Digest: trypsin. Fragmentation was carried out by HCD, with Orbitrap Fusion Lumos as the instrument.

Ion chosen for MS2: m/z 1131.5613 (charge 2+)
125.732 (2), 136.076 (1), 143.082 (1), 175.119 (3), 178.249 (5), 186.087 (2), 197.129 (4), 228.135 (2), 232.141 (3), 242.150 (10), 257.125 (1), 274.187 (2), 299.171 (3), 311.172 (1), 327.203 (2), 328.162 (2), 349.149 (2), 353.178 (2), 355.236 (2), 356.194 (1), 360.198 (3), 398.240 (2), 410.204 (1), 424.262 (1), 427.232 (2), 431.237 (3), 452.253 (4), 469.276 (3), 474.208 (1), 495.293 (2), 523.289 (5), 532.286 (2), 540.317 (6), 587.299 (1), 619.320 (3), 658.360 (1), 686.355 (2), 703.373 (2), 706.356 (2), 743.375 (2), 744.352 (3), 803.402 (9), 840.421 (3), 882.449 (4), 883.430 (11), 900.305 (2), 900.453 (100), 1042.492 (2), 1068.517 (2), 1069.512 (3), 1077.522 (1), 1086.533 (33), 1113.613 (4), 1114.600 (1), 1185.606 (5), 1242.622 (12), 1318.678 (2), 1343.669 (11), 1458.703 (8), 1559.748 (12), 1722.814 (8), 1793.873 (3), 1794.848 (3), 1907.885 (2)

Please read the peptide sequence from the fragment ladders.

With a charge of 2+, the precursor at m/z 1131.5613 amounts to 2261.108 Da as a neutral molecule.

The y series goes from the C-terminus, and its starting value is water plus a proton (19.018):
y1 175.119: +156.101 = R
y2 232.141: +57.022 = G
y3 360.198: +128.057 = Q
y4 431.237: +71.039 = A
y5 532.286: +101.049 = T
y6 619.320: +87.034 = S
y7 706.356: +87.036 = S
y8 803.402: +97.046 = P
y9 900.453: +97.051 = P
y10 1086.533: +186.080 = W
y11 1185.606: +99.073 = V
y12 1242.622: +57.016 = G
y13 1343.669: +101.047 = T
y14 1458.703: +115.034 = D
y15 1559.748: +101.045 = T
y16 1722.814: +163.066 = Y
y18 1907.885: +185.071 = perhaps A + N, or G + Q (order unknown)
Taking the last y ion from MH+ leaves 354.23 = unidentified residues

b ladder, starting at 1.007 for a proton, read from the N-terminus:
b2 143.082: +142.075 = possibly A + A
b3 242.150: +99.068 = V
b4 355.236: +113.086 = L/I
b5 469.276: +114.040 = N
b6 540.317: +71.041 = A
b7 703.373: +163.056 = Y
b? 1077.522: +374.149 = unidentified residues

Combined: {142.075}VLNAYTDTGVWPPSSTAQGR. These steps give only the mass of each gap. L stands for leucine or isoleucine, which have the same mass.

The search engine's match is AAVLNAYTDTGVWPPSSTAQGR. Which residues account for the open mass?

AA weighs 142.074, for the gap of 142.075.
Calculated mass 2261.108 Da; observed 2261.108 Da.

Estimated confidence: firm
Fragment annotation:
| m/z | ion |
|---|---|
| 175.119 | y1 |
| 232.141 | y2 |
| 360.198 | y3 |
| 431.237 | y4 |
| 532.286 | y5 |
| 619.320 | y6 |
| 706.356 | y7 |
| 803.402 | y8 |
| 900.453 | y9 |
| 1086.533 | y10 |
| 1185.606 | y11 |
| 1242.622 | y12 |
| 1343.669 | y13 |
| 1458.703 | y14 |
| 1559.748 | y15 |
| 1722.814 | y16 |
| 1907.885 | y18 |
| 143.082 | b2 |
| 242.150 | b3 |
| 355.236 | b4 |
| 469.276 | b5 |
| 540.317 | b6 |
| 703.373 | b7 |
| 1077.522 | b11 |
| 882.449 | y9-H2O |
| 883.430 | y9-NH3 |
| 1068.517 | y10-H2O |
| 1069.512 | y10-NH3 |
| 452.253 | b5-NH3 |
| 523.289 | b6-NH3 |
| 686.355 | b7-NH3 |
| 186.087 | internal NA |
| 228.135 | internal LN |
| 257.125 | internal AQG |
| 299.171 | internal LNA |
| 327.203 | internal VLN |
| 349.149 | internal NAY |
| 398.240 | internal AVLN |
| 136.076 | immonium Y |